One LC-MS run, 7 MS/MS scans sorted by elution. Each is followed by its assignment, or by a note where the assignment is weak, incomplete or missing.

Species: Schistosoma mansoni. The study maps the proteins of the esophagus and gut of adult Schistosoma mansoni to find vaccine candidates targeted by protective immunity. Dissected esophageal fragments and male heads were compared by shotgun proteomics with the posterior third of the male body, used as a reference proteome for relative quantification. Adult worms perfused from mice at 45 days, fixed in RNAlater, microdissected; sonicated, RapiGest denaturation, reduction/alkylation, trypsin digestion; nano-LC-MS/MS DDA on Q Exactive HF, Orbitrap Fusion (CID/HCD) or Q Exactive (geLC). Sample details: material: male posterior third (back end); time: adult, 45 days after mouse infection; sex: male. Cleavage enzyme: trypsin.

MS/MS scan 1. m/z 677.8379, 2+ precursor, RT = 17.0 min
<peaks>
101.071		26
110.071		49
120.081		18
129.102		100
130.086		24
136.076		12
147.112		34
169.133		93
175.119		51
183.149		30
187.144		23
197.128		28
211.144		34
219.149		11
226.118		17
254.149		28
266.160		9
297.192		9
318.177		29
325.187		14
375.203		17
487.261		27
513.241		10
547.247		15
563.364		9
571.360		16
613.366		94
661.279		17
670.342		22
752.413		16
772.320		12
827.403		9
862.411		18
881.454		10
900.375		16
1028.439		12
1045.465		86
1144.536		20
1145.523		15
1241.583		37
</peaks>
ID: IPVGAQQNNDGNK (0.99)
Annotated peaks: 101.071 -> imm Q; 129.102 -> y1-H2O; 130.086 -> y1-NH3; 147.112 -> y1; 183.149 -> a2; 211.144 -> b2; 254.149 -> int. PVG; 318.177 -> y3; 325.187 -> int. PVGA; 547.247 -> y5; 772.320 -> y7-NH3; 900.375 -> y8-NH3; 1028.439 -> y10-NH3; 1045.465 -> y10; 1144.536 -> y11; 1241.583 -> y12

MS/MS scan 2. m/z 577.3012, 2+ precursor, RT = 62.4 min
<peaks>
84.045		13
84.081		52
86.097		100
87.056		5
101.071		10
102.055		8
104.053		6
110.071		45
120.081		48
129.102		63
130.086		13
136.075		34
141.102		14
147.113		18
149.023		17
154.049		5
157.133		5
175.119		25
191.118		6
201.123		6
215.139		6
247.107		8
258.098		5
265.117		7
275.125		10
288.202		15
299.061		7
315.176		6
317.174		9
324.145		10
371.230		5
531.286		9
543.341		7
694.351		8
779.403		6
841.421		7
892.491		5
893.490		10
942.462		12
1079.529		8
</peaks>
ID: KC(cam)SLFEELK (0.60)
Annotated peaks: 84.045 -> imm E-H2O; 84.081 -> imm K-NH3; 86.097 -> imm L/I; 102.055 -> imm E; 120.081 -> imm F; 129.102 -> y1-H2O; 130.086 -> y1-NH3; 147.113 -> y1; 371.230 -> y3-H2O

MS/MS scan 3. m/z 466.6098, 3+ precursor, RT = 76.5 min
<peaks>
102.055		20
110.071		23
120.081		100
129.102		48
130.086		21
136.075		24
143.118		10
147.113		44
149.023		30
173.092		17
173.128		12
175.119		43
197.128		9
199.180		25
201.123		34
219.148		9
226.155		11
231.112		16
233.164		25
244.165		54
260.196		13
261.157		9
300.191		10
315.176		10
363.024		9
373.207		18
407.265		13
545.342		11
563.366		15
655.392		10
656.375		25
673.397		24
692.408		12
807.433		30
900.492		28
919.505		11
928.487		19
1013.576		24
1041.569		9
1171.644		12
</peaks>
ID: ILFRPEPSTLPK (0.90)
Annotated peaks: 102.055 -> imm E; 120.081 -> imm F; 129.102 -> y1-H2O; 130.086 -> y1-NH3; 147.113 -> y1; 199.180 -> a2; 226.155 -> y2-H2O; 244.165 -> y2; 1013.576 -> a9; 1041.569 -> b9; 1171.644 -> y10

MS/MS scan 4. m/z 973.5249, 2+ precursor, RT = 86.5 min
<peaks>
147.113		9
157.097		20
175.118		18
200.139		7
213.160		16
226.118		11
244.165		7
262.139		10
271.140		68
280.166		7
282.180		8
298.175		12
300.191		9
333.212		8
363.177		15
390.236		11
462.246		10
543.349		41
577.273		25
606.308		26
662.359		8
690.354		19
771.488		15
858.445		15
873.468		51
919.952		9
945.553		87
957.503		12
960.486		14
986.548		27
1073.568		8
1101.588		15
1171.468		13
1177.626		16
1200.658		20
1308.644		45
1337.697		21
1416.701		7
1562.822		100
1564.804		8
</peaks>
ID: GVNLPGAHVDLPAVSEKDK (0.99)
Annotated peaks: 147.113 -> y1; 157.097 -> b2; 226.118 -> int. PGA; 262.139 -> y2; 271.140 -> b3; 282.180 -> int. LPA; 363.177 -> int. PGAH; 390.236 -> y3; 462.246 -> int. PGAHV; 577.273 -> int. PGAHVD; 606.308 -> y5; 662.359 -> b14-NH3++; 873.468 -> y8; 960.486 -> b10; 986.548 -> y9; 1073.568 -> b11; 1101.588 -> y10; 1200.658 -> y11; 1337.697 -> y12; 1562.822 -> y15

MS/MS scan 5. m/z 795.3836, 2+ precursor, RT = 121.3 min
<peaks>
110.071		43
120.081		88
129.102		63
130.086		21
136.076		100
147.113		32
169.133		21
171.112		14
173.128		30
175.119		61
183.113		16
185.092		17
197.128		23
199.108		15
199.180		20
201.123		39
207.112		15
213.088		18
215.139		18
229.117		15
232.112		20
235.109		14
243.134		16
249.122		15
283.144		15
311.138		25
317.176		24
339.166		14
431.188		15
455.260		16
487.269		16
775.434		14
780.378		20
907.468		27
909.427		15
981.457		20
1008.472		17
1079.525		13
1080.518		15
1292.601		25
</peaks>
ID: SIFYAVEGSLSDSSK (0.90)
Annotated peaks: 120.081 -> imm F; 129.102 -> y1-H2O; 130.086 -> y1-NH3; 136.076 -> imm Y; 147.113 -> y1; 173.128 -> a2; 183.113 -> b2-H2O; 201.123 -> b2; 780.378 -> y8; 909.427 -> y9; 1008.472 -> y10; 1079.525 -> y11

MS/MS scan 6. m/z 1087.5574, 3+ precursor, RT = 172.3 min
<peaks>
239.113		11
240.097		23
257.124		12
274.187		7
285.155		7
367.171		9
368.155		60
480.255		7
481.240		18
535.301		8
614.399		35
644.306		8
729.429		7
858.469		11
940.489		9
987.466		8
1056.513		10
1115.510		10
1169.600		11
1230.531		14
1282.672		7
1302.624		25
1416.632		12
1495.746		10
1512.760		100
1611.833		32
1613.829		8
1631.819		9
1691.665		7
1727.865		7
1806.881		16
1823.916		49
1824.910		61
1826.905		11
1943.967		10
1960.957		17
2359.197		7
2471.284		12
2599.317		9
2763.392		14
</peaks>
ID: QQQLYEIGNLLHPDVPISNNEEDNLVIR (0.90)
Annotated peaks: 239.113 -> b2-H2O; 240.097 -> b2-NH3; 257.124 -> b2; 285.155 -> int. IGN; 367.171 -> b3-H2O; 368.155 -> b3-NH3; 480.255 -> b4-H2O; 481.240 -> b4-NH3; 614.399 -> y5; 644.306 -> b5-NH3; 729.429 -> y6; 858.469 -> y7; 1056.513 -> b9-H2O; 1169.600 -> b10-H2O; 1282.672 -> b11-H2O; 1302.624 -> y11; 1495.746 -> y13-NH3; 1512.760 -> y13; 1611.833 -> y14; 1631.819 -> b14-H2O; 1806.881 -> y16-NH3; 1823.916 -> y16; 1824.910 -> y16 iso1; 1943.967 -> y17-NH3; 1960.957 -> y17; 2471.284 -> y22; 2763.392 -> y24

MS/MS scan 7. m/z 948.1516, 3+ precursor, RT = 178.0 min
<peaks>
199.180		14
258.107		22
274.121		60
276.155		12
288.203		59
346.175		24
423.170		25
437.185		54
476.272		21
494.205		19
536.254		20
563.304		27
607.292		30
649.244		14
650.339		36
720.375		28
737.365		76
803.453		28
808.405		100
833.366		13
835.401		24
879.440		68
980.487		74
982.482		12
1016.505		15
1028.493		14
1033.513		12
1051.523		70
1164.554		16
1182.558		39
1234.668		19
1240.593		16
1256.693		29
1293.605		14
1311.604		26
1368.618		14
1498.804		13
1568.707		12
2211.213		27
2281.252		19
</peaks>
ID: NNM(ox)GEAAAETILIIEPQLDFRPDLR (0.60)
Annotated peaks: 288.203 -> y2; 803.453 -> y6; 1498.804 -> y12; 2281.252 -> y20